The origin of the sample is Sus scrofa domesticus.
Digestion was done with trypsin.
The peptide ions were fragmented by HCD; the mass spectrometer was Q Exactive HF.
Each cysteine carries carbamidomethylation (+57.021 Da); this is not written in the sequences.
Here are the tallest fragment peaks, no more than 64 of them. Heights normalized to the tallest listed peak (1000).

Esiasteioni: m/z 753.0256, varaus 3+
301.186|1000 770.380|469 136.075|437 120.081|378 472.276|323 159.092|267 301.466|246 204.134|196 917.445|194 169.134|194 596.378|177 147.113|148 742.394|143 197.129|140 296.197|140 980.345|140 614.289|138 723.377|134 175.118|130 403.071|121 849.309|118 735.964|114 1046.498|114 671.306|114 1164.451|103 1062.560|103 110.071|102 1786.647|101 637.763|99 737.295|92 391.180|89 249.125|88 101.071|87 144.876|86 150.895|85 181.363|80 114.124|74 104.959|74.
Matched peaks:
y3: 301.186
b8: 770.380
imm. Y: 136.075
b2-NH3^2: 120.081
y2: 204.134
b9: 917.445
int(PV-CO): 169.134
y6: 596.378
y1: 147.113
int(PV): 197.129
int(PVV): 296.197
b6: 614.289
b10: 1046.498
b7: 671.306
Proposed peptide: VRDAGDGVFECEYYPVVPGK
How sure: high
Molecular formula: C101H149N25O32S
Calculated mass: 2256.0521 Da
Mass error: +1.3 ppm
Explained intensity: 56%
Bonds covered: 9 of 19
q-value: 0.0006
Observed mass: 2256.055 Da